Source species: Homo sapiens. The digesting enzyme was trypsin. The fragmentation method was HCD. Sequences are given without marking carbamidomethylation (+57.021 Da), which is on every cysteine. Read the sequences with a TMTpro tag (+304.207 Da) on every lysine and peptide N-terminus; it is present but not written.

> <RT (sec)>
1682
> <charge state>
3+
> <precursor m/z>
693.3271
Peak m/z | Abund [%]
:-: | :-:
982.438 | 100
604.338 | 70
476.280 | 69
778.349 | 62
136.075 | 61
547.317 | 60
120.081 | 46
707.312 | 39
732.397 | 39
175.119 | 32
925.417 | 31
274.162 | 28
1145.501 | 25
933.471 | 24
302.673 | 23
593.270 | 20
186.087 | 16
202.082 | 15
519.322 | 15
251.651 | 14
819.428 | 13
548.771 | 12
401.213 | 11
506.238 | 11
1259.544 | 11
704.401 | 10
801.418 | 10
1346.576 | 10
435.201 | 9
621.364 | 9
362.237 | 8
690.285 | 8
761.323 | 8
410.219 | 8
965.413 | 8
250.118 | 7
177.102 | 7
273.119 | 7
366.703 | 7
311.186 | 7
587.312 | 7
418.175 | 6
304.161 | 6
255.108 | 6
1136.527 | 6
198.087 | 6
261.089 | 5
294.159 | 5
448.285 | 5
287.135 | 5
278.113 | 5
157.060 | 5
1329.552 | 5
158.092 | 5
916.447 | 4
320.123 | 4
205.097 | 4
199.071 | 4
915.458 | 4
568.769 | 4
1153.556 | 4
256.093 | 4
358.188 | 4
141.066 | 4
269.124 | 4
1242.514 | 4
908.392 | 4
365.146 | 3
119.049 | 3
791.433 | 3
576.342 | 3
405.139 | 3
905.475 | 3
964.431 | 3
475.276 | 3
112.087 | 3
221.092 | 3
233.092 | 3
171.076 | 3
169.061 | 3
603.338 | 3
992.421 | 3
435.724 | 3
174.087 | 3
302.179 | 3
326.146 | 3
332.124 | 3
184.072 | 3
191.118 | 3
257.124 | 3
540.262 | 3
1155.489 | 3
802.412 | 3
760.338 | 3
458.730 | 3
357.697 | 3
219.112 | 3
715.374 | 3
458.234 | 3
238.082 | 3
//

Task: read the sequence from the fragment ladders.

For precursor m/z 693.3271 and charge 3+: neutral mass 2076.959 Da.

y series | from C-terminus | start H2O + H+ (19.018):
y1 175.119: +156.101 = R
y2 304.161: +129.042 = E
y3 435.201: +131.040 = M
y4 506.238: +71.037 = A
y5 593.270: +87.032 = S
y6 707.312: +114.042 = N
y7 778.349: +71.037 = A
y8 925.417: +147.068 = F
y9 982.438: +57.021 = G
y10 1145.501: +163.063 = Y
y11 1259.544: +114.043 = N
y12 1346.576: +87.032 = S
Mass difference, last y ion to MH+: 731.39 = an unresolved gap

Take a proton (1.007) as the start and read the b series from the N-terminus:
b1 362.237: +361.230 = G with the terminal +304.21
b2 476.280: +114.043 = N
b3 547.317: +71.037 = A
b4 604.338: +57.021 = G
b5 732.397: +128.059 = Q
b6 819.428: +87.031 = S
b7 933.471: +114.043 = N
b9 1153.556: +220.085 = possibly G + Y (order not shown)

Peptide match GNAGQSNYGFANSAMER; calc. mass 2076.961 Da.

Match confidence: 99%
Ion assignments:
ion	m/z
y1	175.119
y2	304.161
y3	435.201
y4	506.238
y5	593.270
y6	707.312
y7	778.349
y8	925.417
y9	982.438
y10	1145.501
y11	1259.544
y12	1346.576
b1	362.237
b2	476.280
b3	547.317
b4	604.338
b5	732.397
b6	819.428
b7	933.471
b9	1153.556
y1-NH3	158.092
y2-NH3	287.135
y3-NH3	418.175
y6-NH3	690.285
y7-H2O	760.338
y7-NH3	761.323
y8-NH3	908.392
y9-H2O	964.431
y9-NH3	965.413
y11-NH3	1242.514
y12-NH3	1329.552
b4-NH3	587.312
b5-NH3	715.374
b6-H2O	801.418
b7-H2O	915.458
b7-NH3	916.447
b9-NH3	1136.527
a2	448.285
a3	519.322
a4	576.342
a5	704.401
a6	791.433
a7	905.475
int SN-CO	174.087
int GF-CO	177.102
int SN-H2O	184.072
int NA	186.087
int FA-CO	191.118
int SN	202.082
int GF	205.097
int FA	219.112
int YG	221.092
int NY-CO	250.118
int GQS-H2O	255.108
int AGQ	257.124
int ME	261.089
int GQS	273.119
int NY	278.113
int AME	332.124
int SNY	365.146
immonium R-NH3	112.087
immonium F	120.081
immonium Y	136.075